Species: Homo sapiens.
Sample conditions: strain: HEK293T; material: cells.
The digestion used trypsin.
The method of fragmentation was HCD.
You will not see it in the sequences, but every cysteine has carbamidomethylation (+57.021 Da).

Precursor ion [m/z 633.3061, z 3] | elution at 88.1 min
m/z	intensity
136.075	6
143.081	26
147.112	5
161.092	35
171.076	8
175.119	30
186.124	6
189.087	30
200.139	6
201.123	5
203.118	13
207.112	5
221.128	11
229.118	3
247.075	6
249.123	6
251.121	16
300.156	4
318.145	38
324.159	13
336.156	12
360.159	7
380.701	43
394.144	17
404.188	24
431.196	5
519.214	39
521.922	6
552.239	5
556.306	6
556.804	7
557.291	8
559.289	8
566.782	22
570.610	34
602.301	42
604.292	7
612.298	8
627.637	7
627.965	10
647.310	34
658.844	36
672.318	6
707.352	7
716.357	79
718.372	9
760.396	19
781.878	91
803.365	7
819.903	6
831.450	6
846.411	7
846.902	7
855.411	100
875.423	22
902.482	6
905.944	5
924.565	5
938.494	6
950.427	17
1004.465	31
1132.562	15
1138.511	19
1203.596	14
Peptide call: STFMDLAKEDIKDNDR
Confidence: confident
Mass error: +4.1 ppm
Bond coverage: 14 of 15
Source protein: Cytosolic carboxypeptidase 1 (AGTPBP1, Q9UPW5)
Location: 492-507
Species: Homo sapiens
Peak labels: {"y_1": 175.12, "y_3": 404.19, "y_4": 519.21, "y_5": 647.31, "y_5^2": 324.16, "y_6": 760.40, "y_6^2": 380.70, "y_7": 875.42, "y_8": 1004.47, "y_9": 1132.56, "y_9^2": 566.78, "y_10": 1203.60, "y_10^2": 602.30, "y_11^2": 658.84, "y_12^2": 716.36, "y_13^2": 781.88, "y_14^2": 855.41, "y_14^3": 570.61, "y_15^2": 905.94, "y_15^3": 604.29, "b_2": 189.09, "b_3": 336.16, "b_10": 1138.51, "y_12-H2O^2": 707.35, "y_14-H2O^2": 846.41, "y_14-NH3^2": 846.90, "b_2-H2O": 171.08, "b_3-H2O": 318.15, "a_2": 161.09, "internal AK": 200.14, "internal DL-CO": 201.12, "internal TF-CO": 221.13, "internal DL": 229.12, "internal MD": 247.08, "internal TF": 249.12, "internal DLA": 300.16, "internal MDL": 360.16, "internal FMD": 394.14, "internal MDLA": 431.20}